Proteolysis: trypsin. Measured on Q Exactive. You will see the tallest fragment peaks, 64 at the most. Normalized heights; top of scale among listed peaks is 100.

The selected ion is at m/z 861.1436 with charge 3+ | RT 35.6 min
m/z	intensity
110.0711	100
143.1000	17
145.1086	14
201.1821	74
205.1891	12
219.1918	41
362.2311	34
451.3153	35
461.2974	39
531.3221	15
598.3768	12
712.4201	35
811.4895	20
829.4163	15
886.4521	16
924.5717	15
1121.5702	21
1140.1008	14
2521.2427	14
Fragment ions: 451.3153 -> y1 +K[iTRAQ8plex], 598.3768 -> y2 +F, 712.4201 -> y3 +N, 811.4895 -> y4 +V, 924.5717 -> y5 +L, 531.3221 -> y6²⁺ +H, 362.2311 -> b1 +[iTRAQ8plex]-G, 461.2974 -> b2 +V, 1121.5702 -> b9, 829.4163 -> b15²⁺, 110.0711 -> imm(H)
Assignment: [iTRAQ8plex]-GVSSQETAGIGASAHLVNFK[iTRAQ8plex] (confidence 0.90)
Bonds covered: 9 of 19; Neutral mass: 2580.409 Da; Order taken from the database: S3-G9, I10-A14